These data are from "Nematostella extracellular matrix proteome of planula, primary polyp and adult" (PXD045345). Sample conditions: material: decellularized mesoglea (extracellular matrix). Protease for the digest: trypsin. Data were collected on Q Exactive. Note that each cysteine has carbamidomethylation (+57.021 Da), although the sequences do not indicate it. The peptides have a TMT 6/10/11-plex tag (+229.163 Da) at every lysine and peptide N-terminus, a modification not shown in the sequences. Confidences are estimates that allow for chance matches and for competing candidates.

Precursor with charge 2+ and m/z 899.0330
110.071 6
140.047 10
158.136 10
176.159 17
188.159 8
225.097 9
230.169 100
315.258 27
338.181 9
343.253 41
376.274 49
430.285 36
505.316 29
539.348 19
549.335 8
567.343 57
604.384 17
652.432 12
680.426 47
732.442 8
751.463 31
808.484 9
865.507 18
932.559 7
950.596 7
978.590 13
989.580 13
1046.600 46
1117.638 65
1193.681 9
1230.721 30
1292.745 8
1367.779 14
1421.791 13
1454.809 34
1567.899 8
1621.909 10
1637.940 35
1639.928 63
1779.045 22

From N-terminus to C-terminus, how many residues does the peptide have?
The peptide is 13 residues long.

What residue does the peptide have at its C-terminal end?
Lysine, K.

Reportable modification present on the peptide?
Nope.

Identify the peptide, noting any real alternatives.
ISHLAGGISQVEK 0.99

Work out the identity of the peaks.
  230.169 whole tag
  1117.638 y9
  567.343 b3
  376.274 y1
  680.426 b4
  1046.600 y8
  343.253 b1
  430.285 b2
  1454.809 y12
  751.463 b5
  1230.721 y10
  505.316 y2
  315.258 a1
  539.348 a3
  865.507 b7
  604.384 y3
  1367.779 y11
  989.580 y7
  1421.791 b12
  978.590 b8
  652.432 a4
  1193.681 b10
  225.097 int SH
  808.484 b6
  338.181 int SHL
  1292.745 b11
  549.335 b3-H2O
  732.442 y4
  932.559 y6
  950.596 a8
  110.071 imm(H)

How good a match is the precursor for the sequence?
Compared with the calculated m/z (899.0354), the error amounts to -2.6 ppm.